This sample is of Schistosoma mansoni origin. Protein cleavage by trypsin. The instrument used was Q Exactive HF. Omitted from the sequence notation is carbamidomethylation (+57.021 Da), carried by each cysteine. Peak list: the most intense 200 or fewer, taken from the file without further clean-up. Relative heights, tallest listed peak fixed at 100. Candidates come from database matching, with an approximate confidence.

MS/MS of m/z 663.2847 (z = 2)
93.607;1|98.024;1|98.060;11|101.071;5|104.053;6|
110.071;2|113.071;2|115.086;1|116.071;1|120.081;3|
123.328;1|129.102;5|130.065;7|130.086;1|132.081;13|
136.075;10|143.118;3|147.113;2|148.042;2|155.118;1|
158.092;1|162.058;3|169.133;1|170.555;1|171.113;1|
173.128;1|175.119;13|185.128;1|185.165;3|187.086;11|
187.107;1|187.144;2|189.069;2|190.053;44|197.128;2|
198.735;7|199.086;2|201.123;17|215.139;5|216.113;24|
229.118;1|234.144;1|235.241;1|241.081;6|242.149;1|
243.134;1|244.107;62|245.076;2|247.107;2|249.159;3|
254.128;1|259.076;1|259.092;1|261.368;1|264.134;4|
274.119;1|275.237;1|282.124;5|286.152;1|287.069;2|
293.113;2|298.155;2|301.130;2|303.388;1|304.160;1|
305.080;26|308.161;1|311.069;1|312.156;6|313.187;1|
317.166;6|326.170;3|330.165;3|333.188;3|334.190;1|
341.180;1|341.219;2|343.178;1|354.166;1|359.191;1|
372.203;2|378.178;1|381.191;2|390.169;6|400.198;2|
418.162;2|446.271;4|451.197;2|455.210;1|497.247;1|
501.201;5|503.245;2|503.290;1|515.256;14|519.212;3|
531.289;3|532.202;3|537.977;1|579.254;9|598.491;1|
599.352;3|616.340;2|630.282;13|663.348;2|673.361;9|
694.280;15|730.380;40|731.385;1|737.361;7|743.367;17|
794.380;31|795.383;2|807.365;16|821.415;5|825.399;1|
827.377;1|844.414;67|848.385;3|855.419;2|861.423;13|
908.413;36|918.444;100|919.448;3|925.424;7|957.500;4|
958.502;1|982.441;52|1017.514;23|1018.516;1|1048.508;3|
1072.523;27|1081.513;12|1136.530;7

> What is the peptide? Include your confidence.
[+42.0106]-M[+15.9949]DITLDQM[+15.9949]ER (very high)

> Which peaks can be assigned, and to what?
y7-CH4SO+ 844.414
b1+ 190.053
y7+ 908.413
y9-CH4SO+ 1072.523
b2+ 305.080
y6-CH4SO+ 743.367
y6+ 807.365
y5+ 694.280
y4-CH4SO+ 515.256
y1+ 175.119
y5-CH4SO+ 630.282
y4+ 579.254
y9+ 1136.530
immonium M 104.053
b2-CH4SO+ 241.081
int DIT-H2O 312.156
a3+ 390.169
immonium Q 101.071
b4-H2O+ 501.201
y8-CH4SO+ 957.500
int DIT 330.165
a1+ 162.058
b4+ 519.212
y3+ 451.197
b2-H2O+ 287.069
b3+ 418.162
b4-CH4SO+ 455.210
y1-NH3+ 158.092
b3-CH4SO+ 354.166
y2+ 304.160
y2-H2O+ 286.152
y8-CH4SO+ isotope 958.502
Another precursor seems to contribute: GWVGMGGSM[+15.9949]LGTR (2+, m/z 662.81): b2+ 244.107, y3+ 333.188, b3+ 343.178, b4+ 400.198, y4+ 446.271, y7+ 737.361, y8+ 794.380, y9+ 925.424, y10+ 982.441, y11+ 1081.513